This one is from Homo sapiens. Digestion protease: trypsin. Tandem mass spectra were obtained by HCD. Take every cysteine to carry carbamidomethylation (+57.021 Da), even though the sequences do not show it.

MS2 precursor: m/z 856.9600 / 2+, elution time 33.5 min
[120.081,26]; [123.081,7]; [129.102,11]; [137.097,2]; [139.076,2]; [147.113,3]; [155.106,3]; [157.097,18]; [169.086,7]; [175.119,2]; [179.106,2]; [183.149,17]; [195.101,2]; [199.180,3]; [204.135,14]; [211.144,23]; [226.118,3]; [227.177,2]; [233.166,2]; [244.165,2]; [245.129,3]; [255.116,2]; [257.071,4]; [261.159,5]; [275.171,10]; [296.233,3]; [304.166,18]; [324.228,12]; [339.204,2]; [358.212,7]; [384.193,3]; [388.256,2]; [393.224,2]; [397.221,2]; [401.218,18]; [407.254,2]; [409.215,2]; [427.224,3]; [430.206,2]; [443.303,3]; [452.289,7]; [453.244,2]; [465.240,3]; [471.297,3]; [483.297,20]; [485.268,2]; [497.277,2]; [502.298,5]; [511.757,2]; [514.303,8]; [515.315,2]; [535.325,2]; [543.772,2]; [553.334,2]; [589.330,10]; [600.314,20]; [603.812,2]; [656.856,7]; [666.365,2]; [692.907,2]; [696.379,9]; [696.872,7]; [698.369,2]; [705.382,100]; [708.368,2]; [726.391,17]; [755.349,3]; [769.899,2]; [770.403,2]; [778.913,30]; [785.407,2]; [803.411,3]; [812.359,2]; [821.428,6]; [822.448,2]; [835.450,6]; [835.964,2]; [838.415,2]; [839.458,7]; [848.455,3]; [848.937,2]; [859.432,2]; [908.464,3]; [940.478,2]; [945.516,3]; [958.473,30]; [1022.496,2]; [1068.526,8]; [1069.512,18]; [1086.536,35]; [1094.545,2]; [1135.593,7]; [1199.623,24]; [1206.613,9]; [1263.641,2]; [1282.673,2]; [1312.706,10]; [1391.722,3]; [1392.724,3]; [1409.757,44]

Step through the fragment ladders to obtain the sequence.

The precursor ion at m/z 856.9600 carries charge 2+, so its neutral mass is 1711.905 Da.

y-ion ladder, read starting at the C-terminus, from H2O plus a proton (19.018):
y1 147.113: +128.095 = K
y2 204.135: +57.022 = G
y3 275.171: +71.036 = A
y4 388.256: +113.085 = L/I
y5 502.298: +114.042 = N
y6 589.330: +87.032 = S
y7 726.391: +137.061 = H
y9 958.473: +232.082 = a gap that fits M + T (order open)
y10 1086.536: +128.063 = Q
y11 1199.623: +113.087 = L/I
y12 1312.706: +113.083 = L/I
y13 1409.757: +97.051 = P
From the last y ion to the intact peptide (MH+): 303.16 = a gap that fits F + R, or M(+15.99) + R (order open)

The b ladder begins at 1.007 (a proton) and is read from the N-terminus:
b ion 157.097: +156.090 = a gap that fits R, or G + V (order open)
b ion 304.166: +147.069 = F
b ion 401.218: +97.052 = P
b ion 514.303: +113.085 = L/I

So far the sequence reads [156.090 Da]FPLLQ[232.082 Da]HSNLAGK, with masses in place of the unread parts. Mass does not tell L from I, so L stands for either.

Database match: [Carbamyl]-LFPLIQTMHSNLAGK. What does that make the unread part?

156.090: [Carbamyl]-L, 156.090 by calculation
232.082: TM, 232.088 by calculation
Peptide mass: 1711.908 Da (calculated).

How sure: 0.99
Ions assigned:
147.113	y1
204.135	y2
275.171	y3
388.256	y4
502.298	y5
589.330	y6
726.391	y7
958.473	y9
1086.536	y10
543.772	y10^2
1199.623	y11
600.314	y11^2
1312.706	y12
656.856	y12^2
1409.757	y13
705.382	y13^2
778.913	y14^2
157.097	b1
304.166	b2
401.218	b3
514.303	b4
485.268	y5-17
1068.526	y10-18
1069.512	y10-17
1392.724	y13-17
696.379	y13-18^2
696.872	y13-17^2
770.403	y14-17^2
129.102	a1
848.455	precursor-17^2
183.149	int. PL-28
199.180	int. LI-28
211.144	int. PL
227.177	int. LI
245.129	int. FP
324.228	int. PLI
358.212	int. FPL
452.289	int. PLIQ
471.297	int. FPLI
553.334	int. PLIQT
120.081	imm. F